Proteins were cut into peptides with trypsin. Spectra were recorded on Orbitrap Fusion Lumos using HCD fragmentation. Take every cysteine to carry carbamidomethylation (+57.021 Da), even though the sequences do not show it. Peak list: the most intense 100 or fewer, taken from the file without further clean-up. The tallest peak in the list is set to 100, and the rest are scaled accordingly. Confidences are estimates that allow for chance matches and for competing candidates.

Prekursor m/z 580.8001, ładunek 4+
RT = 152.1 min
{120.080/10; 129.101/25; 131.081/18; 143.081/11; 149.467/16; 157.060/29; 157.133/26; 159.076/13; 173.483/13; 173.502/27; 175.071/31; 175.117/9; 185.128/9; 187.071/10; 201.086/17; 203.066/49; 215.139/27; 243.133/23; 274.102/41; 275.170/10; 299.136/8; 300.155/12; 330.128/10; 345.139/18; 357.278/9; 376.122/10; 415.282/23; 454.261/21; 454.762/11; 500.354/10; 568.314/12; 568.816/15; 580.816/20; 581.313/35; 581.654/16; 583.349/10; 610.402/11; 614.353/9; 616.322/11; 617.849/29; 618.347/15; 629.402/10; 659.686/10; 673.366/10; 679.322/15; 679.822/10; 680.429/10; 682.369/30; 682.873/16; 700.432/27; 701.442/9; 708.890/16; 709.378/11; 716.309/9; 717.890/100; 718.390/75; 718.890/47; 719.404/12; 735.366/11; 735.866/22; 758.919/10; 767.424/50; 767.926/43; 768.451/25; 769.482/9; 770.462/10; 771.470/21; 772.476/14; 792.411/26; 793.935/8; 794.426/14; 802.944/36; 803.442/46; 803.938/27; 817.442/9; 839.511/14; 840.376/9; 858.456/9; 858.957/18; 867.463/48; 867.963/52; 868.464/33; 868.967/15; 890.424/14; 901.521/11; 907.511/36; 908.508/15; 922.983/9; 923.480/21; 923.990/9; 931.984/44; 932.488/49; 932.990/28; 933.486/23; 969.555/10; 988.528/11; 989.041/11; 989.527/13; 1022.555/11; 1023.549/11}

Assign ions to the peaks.
275.170 y2, 614.353 y5, 770.462 y6, 907.511 y7, 454.261 y7++, 568.314 y9++, 617.849 y10++, 682.369 y11++, 717.890 y12++, 767.424 y13++, 802.944 y14++, 867.463 y15++, 931.984 y16++, 988.528 y17++, 203.066 b2, 274.102 b3, 345.139 b4, 716.309 b7, 129.101 y1-H2O, 673.366 y11-H2O++, 708.890 y12-H2O++, 709.378 y12-NH3++, 758.919 y13-NH3++, 793.935 y14-H2O++, 794.426 y14-NH3++, 858.456 y15-H2O++, 858.957 y15-NH3++, 922.983 y16-H2O++, 923.480 y16-NH3++, 175.071 a2, 143.081 internal-AA, 157.133 internal-AL-CO, 159.076 internal-DA-CO, 185.128 internal-AL, 187.071 internal-DA, 201.086 internal-EA, 215.139 internal-LE-CO, 243.133 internal-LE, 300.155 internal-EAV, 330.128 internal-EEA, 454.762 y7++ 13C, 568.816 y9++ 13C, 618.347 y10++ 13C, 682.873 y11++ 13C, 718.390 y12++ 13C, 718.890 y12++ 13C2, 767.926 y13++ 13C, 803.442 y14++ 13C, 803.938 y14++ 13C2, 867.963 y15++ 13C, 868.464 y15++ 13C2, 868.967 y15++ 13C3, 908.508 y7 13C, 932.488 y16++ 13C, 932.990 y16++ 13C2, 933.486 y16++ 13C3

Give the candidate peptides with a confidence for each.
SDAALEEAVAEVLDHRPIEQK
Estimated probability: 99%

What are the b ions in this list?
b2, b3, b4 and b7.

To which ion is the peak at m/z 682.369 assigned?
m/z 682.369 is assigned as y11++, that is, the last 11 residues (EVLDHRPIEQK), charge 2+.